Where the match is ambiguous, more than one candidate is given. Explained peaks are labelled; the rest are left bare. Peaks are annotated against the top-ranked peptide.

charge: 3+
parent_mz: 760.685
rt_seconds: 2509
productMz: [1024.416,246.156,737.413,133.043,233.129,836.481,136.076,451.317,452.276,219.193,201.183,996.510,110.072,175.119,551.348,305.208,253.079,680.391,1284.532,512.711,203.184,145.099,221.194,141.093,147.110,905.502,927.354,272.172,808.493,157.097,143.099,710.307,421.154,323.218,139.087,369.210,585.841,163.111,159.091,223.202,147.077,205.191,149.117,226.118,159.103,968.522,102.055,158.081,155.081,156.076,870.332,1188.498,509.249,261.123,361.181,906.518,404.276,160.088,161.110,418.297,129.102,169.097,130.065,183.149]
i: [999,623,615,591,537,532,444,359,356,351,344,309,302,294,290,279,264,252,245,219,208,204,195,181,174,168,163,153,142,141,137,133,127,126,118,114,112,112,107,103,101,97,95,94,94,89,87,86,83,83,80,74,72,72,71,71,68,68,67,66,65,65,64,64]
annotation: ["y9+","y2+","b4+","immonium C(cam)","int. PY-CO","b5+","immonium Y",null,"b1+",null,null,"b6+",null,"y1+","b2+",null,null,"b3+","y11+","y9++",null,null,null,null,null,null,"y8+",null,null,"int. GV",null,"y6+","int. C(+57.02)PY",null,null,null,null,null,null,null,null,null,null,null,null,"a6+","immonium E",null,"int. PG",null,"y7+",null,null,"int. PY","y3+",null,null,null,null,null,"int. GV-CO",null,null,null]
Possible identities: {"(+304.21)-FVEGVC(+57.02)PYPGC(+57.02)GYEDAR": "very high"}
Calculated monoisotopic mass: 2279.0294 Da | Matched intensity: 57% | Source protein: Methionine--tRNA ligase, cytoplasmic (C7M84_001842, A0A423TSM0) | Residues: 335-351 | Protein's organism: Penaeus vannamei | Precursor neutral mass: 2279.033 Da

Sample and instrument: The sample derives from Penaeus vannamei. The sample: material: hepatopancreas; treatment: white spot syndrome virus infection; time: 12 h post infection. The protease here was trypsin. Acquired on Q Exactive HF.